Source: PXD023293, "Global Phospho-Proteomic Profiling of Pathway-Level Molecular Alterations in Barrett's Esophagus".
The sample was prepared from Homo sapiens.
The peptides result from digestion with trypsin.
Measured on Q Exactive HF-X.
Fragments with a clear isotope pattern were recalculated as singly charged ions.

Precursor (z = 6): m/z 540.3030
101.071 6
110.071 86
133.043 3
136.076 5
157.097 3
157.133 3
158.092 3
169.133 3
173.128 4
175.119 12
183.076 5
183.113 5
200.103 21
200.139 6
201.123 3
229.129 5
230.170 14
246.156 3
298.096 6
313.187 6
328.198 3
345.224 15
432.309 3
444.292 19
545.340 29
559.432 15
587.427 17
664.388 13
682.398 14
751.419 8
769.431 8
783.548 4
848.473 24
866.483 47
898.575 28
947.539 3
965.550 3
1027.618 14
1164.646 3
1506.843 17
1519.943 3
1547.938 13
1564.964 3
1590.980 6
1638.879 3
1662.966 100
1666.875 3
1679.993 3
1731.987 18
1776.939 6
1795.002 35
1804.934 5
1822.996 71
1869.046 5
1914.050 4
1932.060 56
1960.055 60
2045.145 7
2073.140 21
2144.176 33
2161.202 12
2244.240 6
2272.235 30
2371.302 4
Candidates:
  (tmt)-K(tmt)PVDEYK(tmt)DC(cam)HLAQVPSHTVVAR: 99%
Mods: a TMT 6/10/11-plex tag on the N-terminus, a TMT 6/10/11-plex tag on K1, a TMT 6/10/11-plex tag on K7 and carbamidomethylation on C9
Chemical formula: C135[13C]12H237N36[15N]3O40S
Calculated monoisotopic mass: 3235.7744 Da
Explained intensity: 89%
Bond coverage: 19 of 21
Protein match: Serotransferrin (TF, P02787)
Position in protein: 252-273
Taxon: Homo sapiens
Observed mass: 3235.774 Da
Stretches of unproven order: P2-V3, Y6-K7
Ion assignments: 1662.966 -> b8+, 110.071 -> imm H, 1822.996 -> b9+, 1960.055 -> b10+, 1932.060 -> a10+, 866.483 -> y8+, 1795.002 -> a9+, 2144.176 -> b12+, 2272.235 -> b13+, 545.340 -> y5+, 898.575 -> b4+, 848.473 -> y8-H2O+, 2073.140 -> b11+, 200.103 -> int. AQ, 444.292 -> y4+, 587.427 -> b1+, 345.224 -> y3+, 559.432 -> a1+, 1027.618 -> b5+, 230.170 -> cleaved tag, 682.398 -> y6+, 664.388 -> y6-H2O+, 1547.938 -> b7+, 175.119 -> y1+, 769.431 -> y7+, 751.419 -> y7-H2O+, 2045.145 -> a11+, 298.096 -> int. C(cam)H, 101.071 -> imm Q, 2244.240 -> a13+, 313.187 -> int. LAQ, 136.076 -> imm Y, 229.129 -> y2-NH3+, 183.113 -> int. TV-H2O, 173.128 -> int. TV-CO, 783.548 -> b3+, 2371.302 -> b14+, 246.156 -> y2+, 1519.943 -> a7+, 965.550 -> y9+, 1164.646 -> y11+, 158.092 -> y1-NH3+, 947.539 -> y9-H2O+, 133.043 -> imm C(cam), 201.123 -> int. TV, 328.198 -> y3-NH3+